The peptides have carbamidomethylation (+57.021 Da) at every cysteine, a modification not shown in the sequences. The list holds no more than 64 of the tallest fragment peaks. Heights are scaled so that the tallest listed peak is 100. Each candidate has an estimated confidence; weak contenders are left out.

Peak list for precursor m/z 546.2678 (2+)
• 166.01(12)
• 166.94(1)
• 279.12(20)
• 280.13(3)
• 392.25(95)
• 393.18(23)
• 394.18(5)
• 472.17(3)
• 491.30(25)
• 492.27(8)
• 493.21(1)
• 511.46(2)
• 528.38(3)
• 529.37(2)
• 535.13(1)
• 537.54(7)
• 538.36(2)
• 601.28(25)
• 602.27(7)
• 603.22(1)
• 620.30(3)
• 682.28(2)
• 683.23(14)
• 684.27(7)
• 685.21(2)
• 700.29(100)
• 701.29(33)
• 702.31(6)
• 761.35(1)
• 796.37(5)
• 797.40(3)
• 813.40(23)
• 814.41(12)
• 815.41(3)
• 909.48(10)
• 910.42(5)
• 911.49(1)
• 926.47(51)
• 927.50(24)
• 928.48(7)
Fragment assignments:
166.01,y1 +M(ox)
279.12,y2 +I
392.25,y3 +L
491.30,y4 +V
620.30,y5 +E
472.17,b4
601.28,b5 +E
700.29,b6 +V
813.40,b7 +L
926.47,b8 +I
682.28,b6-H2O
683.23,b6-NH3
796.37,b7-NH3
909.48,b8-NH3
393.18,y3 isotope
492.27,y4 isotope
684.27,b6-NH3 isotope
701.29,b6 isotope
797.40,b7-NH3 isotope
814.41,b7 isotope
910.42,b8-NH3 isotope
927.50,b8 isotope
Suggested sequence: IDNEEVLIM(ox)
Confidence: almost certain
Lower-ranked matches: none
Mods: oxidation on M9
Chemical formula: C46H78N10O18S
Monoisotopic mass: 1090.5216 Da
Error: -0.5 ppm
Matched intensity: 90%
Bonds covered: 5 of 8
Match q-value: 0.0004
Protein: Co-chaperonin GroES (groES, P0A6G1)
Protein's organism: Escherichia coli
Neutral mass: 1090.521 Da

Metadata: Sample from Escherichia coli. Proteolysis: trypsin. Method used for fragmentation: CID. Fragment tolerance: 0.5 m/z.